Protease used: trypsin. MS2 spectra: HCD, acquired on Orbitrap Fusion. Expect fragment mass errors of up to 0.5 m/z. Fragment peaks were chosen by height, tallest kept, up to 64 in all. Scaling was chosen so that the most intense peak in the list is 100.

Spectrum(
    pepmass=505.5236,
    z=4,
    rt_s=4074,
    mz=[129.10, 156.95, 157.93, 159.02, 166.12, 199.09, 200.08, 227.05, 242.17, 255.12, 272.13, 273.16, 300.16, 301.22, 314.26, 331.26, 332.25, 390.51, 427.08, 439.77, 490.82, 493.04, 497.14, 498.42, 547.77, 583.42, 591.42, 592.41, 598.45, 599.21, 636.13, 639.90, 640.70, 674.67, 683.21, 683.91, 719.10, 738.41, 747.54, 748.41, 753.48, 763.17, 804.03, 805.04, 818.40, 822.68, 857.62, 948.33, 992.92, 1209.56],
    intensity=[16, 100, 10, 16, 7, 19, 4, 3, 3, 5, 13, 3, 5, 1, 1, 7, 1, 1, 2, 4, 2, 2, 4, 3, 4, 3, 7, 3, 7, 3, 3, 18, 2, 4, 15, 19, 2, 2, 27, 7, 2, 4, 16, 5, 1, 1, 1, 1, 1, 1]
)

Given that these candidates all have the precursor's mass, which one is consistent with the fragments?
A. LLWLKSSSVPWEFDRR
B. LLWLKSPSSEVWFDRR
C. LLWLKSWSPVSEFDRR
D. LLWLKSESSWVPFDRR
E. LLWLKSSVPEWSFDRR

B
b and y ions that find a matching peak: 11 for A, 15 for B, 11 for C, 11 for D and 12 for E.

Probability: 0.99
Peak assignments: 156.95 (y1-H2O), 159.02 (imm(W)), 166.12 (y2²⁺), 199.09 (a2), 227.05 (b2), 331.26 (y2), 427.08 (y10³⁺), 439.77 (y6²⁺), 547.77 (y8²⁺), 591.42 (y9²⁺), 598.45 (y14³⁺), 639.90 (y10²⁺), 683.21 (y11²⁺), 738.41 (y12-H2O²⁺), 747.54 (y12²⁺), 804.03 (y13²⁺)